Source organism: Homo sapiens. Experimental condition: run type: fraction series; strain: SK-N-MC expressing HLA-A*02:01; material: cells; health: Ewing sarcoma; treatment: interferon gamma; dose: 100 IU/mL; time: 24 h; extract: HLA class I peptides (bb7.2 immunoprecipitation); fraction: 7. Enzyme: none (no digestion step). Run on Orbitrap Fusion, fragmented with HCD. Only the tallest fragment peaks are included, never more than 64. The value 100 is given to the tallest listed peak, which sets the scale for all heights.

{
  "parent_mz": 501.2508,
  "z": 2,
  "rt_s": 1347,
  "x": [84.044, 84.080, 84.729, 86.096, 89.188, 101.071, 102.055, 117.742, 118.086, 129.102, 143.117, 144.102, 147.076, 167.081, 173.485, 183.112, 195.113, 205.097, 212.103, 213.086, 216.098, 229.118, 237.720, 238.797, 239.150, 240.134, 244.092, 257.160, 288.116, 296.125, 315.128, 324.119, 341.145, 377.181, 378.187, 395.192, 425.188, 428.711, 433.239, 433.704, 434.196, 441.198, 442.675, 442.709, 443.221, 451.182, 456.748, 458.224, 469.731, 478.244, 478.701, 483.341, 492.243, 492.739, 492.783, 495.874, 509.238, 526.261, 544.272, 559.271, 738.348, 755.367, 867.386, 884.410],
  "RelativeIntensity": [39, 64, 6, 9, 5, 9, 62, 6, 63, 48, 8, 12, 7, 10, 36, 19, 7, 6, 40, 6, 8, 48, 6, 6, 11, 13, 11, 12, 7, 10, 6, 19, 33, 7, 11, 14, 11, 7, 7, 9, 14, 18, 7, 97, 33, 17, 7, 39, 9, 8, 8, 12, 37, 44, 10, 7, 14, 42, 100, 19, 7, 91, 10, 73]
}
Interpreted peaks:
ion	m/z
y1 +V	118.086
y4 +PNE	458.224
y5 +T	559.271
b2 +KQ	257.160
b4 +GE	443.221
b5 +T	544.272
b7 +PN	755.367
b7^2	378.187
b8 +E	884.410
b8^2	442.709
y2-H2O	229.118
y4-NH3	441.198
b2-H2O	239.150
b2-NH3	240.134
b5-H2O	526.261
b7-NH3	738.348
b8-NH3	867.386
b8-H2O^2	433.704
b8-NH3^2	434.196
prec-H2O^2	492.243
prec-NH3^2	492.739
int. PN	212.103
int. NE-CO	216.098
int. NE	244.092
int. GET	288.116
int. QGE	315.128
int. PNE	341.145
immonium E-H2O	84.044
immonium K-NH3	84.080
immonium Q	101.071
immonium E	102.055
First choice: KQGETPNEV [very strong]
Theoretical neutral mass: 1000.4825 Da
Share of listed intensity explained: 74%
Bonds covered: 5 of 8
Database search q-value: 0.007
From protein: LON peptidase N-terminal domain and RING finger protein 1 (LONRF1, Q17RB8)
Location: 449-457
Precursor neutral mass: 1000.487 Da
Stretches of unproven order: K1-Q2, G3-E4, P6-N7